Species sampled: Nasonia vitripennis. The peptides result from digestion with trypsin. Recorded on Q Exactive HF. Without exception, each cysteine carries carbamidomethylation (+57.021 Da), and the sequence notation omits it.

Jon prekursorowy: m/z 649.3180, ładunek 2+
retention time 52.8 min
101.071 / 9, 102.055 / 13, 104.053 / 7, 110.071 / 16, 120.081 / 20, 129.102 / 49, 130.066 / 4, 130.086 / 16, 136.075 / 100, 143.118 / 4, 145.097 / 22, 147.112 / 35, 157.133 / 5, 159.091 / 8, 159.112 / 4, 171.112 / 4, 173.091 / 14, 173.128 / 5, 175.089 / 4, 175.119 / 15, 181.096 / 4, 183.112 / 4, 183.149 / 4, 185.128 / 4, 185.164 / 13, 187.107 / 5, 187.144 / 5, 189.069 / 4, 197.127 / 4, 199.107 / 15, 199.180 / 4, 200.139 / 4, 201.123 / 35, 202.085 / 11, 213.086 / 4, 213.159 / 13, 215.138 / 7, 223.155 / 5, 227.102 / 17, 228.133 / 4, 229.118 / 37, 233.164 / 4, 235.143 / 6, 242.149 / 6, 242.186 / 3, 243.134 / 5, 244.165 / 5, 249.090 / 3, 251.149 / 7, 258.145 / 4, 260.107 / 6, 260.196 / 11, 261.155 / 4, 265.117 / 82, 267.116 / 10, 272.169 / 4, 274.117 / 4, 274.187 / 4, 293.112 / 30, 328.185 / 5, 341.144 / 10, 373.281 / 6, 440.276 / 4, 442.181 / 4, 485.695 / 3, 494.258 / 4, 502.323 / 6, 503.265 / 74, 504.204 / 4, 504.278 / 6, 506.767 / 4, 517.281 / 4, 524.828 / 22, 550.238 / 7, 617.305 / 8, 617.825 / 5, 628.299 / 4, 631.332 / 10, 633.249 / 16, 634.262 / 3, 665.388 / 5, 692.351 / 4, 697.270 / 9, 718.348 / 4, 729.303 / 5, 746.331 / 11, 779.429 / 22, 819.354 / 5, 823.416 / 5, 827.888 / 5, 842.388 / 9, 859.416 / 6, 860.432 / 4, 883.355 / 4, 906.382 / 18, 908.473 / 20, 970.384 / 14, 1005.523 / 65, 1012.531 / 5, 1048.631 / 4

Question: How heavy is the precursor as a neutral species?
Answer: Applying (m/z − 1.00728) × 2 yields 1296.621 Da.

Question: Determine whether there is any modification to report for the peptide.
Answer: The answer is no.

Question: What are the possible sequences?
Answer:
1. YEPENYELLK [secure]

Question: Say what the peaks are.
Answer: imm E at 102.055; y(1)-H2O at 129.102; y(1)-NH3 at 130.086; imm Y at 136.075; y(1) at 147.112; internal EP-CO at 199.107; internal EL-CO at 215.138; internal EP at 227.102; y(2)-H2O at 242.186; internal EL at 243.134; y(2) at 260.196; a(2) at 265.117; b(2) at 293.112; internal PEN at 341.144; y(3) at 373.281; y(8)-H2O^2+ at 494.258; y(4) at 502.323; y(8)^2+ at 503.265; internal PENY at 504.204; b(5) at 633.249; y(5) at 665.388; internal PENYEL at 746.331; y(6) at 779.429; y(7) at 908.473; y(8) at 1005.523

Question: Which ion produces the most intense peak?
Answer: Identity of m/z 136.075: imm Y - the immonium ion of tyrosine.

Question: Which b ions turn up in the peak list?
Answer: b2 and b5.

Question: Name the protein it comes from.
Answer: Sidoreflexin (100113883, A0A7M7HAM0), residues 299 to 308.